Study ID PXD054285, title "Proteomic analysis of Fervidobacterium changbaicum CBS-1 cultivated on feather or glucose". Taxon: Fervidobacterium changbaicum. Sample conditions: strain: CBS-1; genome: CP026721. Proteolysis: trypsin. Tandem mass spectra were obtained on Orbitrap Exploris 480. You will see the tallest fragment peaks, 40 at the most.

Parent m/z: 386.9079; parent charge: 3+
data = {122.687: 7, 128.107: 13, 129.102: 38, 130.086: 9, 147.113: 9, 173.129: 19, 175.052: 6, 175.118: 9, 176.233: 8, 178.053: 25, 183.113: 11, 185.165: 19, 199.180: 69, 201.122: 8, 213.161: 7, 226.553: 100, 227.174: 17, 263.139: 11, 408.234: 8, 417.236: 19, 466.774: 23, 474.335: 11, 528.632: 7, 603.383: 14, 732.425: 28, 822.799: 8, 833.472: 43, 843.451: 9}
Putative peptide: LIVTEEAKKK [confident, 99%]
Modified residues: none
Formula: C52H95N13O16
Precursor error: -0.1 ppm
Matched intensity: 63%
From protein: DUF3798 domain-containing protein (CBS1_05965, A0ABX5QSL4)
Taxon: Fervidobacterium changbaicum
Measured neutral mass: 1157.702 Da
Stretches of unproven order: A7-K9
Annotation: 129.102 (y_1-H2O); 130.086 (y_1-NH3); 147.113 (y_1); 173.129 (int. VT-CO); 183.113 (int. VT-H2O); 185.165 (int. IV-CO); 199.180 (a_2); 201.122 (int. VT); 213.161 (int. IV); 227.174 (b_2); 408.234 (y_7-H2O++); 417.236 (y_7++); 466.774 (y_8++); 474.335 (y_4); 603.383 (y_5); 732.425 (y_6); 833.472 (y_7)